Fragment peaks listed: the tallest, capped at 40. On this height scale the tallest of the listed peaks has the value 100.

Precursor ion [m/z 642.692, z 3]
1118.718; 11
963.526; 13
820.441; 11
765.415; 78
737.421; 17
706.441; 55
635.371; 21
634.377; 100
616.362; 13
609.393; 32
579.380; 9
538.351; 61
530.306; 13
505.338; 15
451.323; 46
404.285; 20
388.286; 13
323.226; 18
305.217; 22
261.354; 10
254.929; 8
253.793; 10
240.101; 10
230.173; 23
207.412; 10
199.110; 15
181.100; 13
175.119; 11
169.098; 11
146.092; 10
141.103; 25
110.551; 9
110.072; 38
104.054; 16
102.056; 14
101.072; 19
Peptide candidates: {"(tmtpro)-VTEMPTQEPASK(tmtpro)": 0.99}
Modified residues: a TMTpro tag on the N-terminus and a TMTpro tag on K12 | Molecular formula: C71[13C]14H142N16[15N]4O27S | Theoretical neutral mass: 1925.0425 Da | Cleavages seen: 9 of 11 | Residues the ladder does not order: P5-T6, Q7-E8
What each peak is:
ion	m/z
b3	634.38
b4	765.42
y2	538.35
y4	706.44
y1	451.32
y3	609.39
int PA-28	141.10
whole tag	305.22
b1	404.29
immonium Q	101.07
a4	737.42
immonium M	104.05
b2	505.34
int PT	199.11
immonium E	102.06
b3-18	616.36
b6	963.53
int PT-18	181.10
int PA	169.10

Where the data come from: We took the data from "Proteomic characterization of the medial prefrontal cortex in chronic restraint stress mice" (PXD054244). The sample was sourced from Mus musculus. Sample conditions: material: medial prefrontal cortex. The enzyme used for digestion was trypsin. The mass spectrometer used for acquisition was Orbitrap Fusion Lumos.